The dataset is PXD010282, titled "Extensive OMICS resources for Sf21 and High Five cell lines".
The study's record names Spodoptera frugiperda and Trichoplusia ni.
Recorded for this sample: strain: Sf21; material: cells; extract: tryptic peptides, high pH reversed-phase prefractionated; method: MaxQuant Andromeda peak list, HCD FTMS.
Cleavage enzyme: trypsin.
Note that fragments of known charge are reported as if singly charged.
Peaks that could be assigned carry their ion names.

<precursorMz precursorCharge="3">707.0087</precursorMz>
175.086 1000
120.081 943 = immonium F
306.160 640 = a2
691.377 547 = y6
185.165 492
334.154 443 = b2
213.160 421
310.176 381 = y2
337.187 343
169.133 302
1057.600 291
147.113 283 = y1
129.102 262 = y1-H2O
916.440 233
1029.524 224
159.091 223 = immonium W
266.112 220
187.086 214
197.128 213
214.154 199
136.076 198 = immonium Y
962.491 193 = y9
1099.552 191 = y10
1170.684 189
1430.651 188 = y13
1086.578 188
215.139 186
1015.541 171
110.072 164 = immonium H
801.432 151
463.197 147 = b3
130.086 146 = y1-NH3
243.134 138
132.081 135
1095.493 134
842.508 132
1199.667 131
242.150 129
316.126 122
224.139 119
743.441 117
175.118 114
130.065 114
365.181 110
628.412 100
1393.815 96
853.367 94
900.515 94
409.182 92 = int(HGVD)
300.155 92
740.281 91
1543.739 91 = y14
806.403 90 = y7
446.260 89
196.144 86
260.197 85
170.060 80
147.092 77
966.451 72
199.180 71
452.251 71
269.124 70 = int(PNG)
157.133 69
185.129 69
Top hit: FWEIISDEHGVDPNGIYK
Confidence: 99%
Modified residues: none | Formula: C98H139N23O30 | Calculated monoisotopic mass: 2118.0058 Da | Precursor mass error: -0.7 ppm | Share of listed intensity explained: 40% | Cleavages seen: 10 of 17 | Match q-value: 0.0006 | Order not fixed by the main ion series: F1-W2, S6-E8, G10-V11, P13-I16